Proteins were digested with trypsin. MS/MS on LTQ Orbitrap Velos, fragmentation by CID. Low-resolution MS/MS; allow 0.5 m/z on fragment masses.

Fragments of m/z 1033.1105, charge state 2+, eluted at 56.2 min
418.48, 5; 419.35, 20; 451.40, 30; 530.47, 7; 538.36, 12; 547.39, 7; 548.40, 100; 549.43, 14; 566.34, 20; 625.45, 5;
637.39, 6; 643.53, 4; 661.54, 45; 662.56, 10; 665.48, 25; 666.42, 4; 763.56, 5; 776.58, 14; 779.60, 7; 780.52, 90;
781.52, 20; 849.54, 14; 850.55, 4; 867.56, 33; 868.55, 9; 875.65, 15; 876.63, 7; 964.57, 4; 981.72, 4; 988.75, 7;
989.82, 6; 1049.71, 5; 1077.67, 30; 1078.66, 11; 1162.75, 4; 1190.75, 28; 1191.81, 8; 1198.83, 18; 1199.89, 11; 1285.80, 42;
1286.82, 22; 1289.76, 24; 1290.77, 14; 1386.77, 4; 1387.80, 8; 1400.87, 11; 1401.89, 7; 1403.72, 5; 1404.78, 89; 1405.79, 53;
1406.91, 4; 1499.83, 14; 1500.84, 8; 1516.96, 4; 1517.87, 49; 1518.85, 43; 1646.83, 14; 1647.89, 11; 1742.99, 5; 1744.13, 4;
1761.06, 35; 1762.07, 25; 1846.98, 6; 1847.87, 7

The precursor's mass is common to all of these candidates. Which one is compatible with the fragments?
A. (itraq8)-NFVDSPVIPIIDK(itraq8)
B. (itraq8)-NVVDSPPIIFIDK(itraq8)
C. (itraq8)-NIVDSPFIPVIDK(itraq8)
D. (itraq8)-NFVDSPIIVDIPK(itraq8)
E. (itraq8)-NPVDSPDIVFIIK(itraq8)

D, (itraq8)-NFVDSPIIVDIPK(itraq8).

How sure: 99%
Ion assignments: 419.35: b1; 451.40: y1; 530.47: y2-H2O; 538.36: a2; 548.40: y2; 566.34: b2; 637.39: a3; 661.54: y3; 662.56: y3 M+1; 665.48: b3; 666.42: b3 M+1; 763.56: b4-NH3; 776.58: y4; 780.52: b4; 781.52: b4 M+1; 849.54: b5-H2O; 867.56: b5; 868.55: b5 M+1; 875.65: y5; 876.63: y5 M+1; 964.57: b6; 988.75: y6; 989.82: y6 M+1; 1049.71: a7; 1077.67: b7; 1078.66: b7 M+1; 1162.75: a8; 1190.75: b8; 1191.81: b8 M+1; 1198.83: y8; 1199.89: y8 M+1; 1285.80: y9; 1286.82: y9 M+1; 1289.76: b9; 1290.77: b9 M+1; 1386.77: b10-H2O; 1387.80: b10-NH3; 1400.87: y10; 1401.89: y10 M+1; 1404.78: b10; 1405.79: b10 M+1; 1499.83: y11 or b11-H2O; 1517.87: b11; 1518.85: b11 M+1